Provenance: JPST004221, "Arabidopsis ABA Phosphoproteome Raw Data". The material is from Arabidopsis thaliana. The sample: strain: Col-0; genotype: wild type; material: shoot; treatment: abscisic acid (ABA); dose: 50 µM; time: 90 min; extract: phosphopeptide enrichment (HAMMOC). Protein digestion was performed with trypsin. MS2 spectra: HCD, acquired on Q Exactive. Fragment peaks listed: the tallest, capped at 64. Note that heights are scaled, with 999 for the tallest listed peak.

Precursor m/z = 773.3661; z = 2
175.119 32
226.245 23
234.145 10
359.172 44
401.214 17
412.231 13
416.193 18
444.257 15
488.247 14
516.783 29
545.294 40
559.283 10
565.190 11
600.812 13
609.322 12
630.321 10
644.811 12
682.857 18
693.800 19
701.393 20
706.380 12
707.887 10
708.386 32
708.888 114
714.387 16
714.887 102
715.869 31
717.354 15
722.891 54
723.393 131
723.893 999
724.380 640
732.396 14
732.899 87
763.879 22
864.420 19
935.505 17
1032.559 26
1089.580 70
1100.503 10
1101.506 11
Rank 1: T[+79.9663]FQGPPHGIQVER, almost certain, 99%
Mods: phosphorylation on T1
Formula: C65H101N20O22P
Intensity explained: 35%
Backbone bonds with an ion: 7 of 12
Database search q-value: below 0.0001
Neutral mass: 1544.718 Da
Residues the ladder does not order: P6-H7, G8-E12
Annotated peaks: {"175.119": "y1", "359.172": "b3-H3PO4", "416.193": "b4-H3PO4", "516.783": "y9++", "545.294": "y10++", "600.812": "y11-NH3++", "609.322": "y11++", "682.857": "y12++", "701.393": "y6", "724.380": "precursor-H3PO4++", "935.505": "y8", "1032.559": "y9", "1089.580": "y10"}